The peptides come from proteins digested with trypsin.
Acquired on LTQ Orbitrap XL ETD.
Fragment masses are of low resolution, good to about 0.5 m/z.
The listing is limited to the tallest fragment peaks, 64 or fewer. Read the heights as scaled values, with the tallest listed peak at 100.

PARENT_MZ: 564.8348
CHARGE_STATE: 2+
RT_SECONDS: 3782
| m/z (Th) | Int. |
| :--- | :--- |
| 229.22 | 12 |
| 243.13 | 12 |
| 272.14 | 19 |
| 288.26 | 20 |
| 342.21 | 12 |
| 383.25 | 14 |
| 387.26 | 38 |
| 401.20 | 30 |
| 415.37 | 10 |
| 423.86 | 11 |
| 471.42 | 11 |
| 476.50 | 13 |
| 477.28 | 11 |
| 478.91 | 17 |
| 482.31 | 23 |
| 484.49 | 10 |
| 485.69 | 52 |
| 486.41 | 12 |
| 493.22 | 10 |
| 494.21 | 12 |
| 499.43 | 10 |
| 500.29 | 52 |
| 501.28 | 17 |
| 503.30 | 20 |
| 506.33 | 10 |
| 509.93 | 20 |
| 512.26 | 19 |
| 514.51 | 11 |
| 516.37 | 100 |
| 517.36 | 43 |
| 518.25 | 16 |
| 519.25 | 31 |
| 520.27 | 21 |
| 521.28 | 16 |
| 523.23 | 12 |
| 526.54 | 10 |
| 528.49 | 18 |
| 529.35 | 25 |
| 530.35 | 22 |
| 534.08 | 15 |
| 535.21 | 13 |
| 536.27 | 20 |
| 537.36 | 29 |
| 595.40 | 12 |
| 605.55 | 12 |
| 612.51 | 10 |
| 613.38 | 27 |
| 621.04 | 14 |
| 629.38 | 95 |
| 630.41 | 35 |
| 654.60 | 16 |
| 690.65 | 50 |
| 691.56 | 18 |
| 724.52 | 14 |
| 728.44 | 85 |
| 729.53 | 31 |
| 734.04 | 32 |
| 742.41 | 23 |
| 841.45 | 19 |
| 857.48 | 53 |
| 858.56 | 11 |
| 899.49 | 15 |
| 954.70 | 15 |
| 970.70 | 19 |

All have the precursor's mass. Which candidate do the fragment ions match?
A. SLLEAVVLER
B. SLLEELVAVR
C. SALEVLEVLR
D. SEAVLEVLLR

Answer: C

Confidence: 99%
Labelled peaks: {"272.14": "b3", "288.26": "y2", "383.25": "b4-H2O", "387.26": "y3", "401.20": "b4", "482.31": "b5-H2O", "485.69": "y8++", "500.29": "b5", "501.28": "b5 M+1", "516.37": "y4", "517.36": "y4 M+1", "595.40": "b6-H2O", "613.38": "b6", "629.38": "y5", "630.41": "y5 M+1", "728.44": "y6", "729.53": "y6 M+1", "742.41": "b7", "841.45": "b8", "857.48": "y7", "858.56": "y7 M+1", "954.70": "b9", "970.70": "y8"}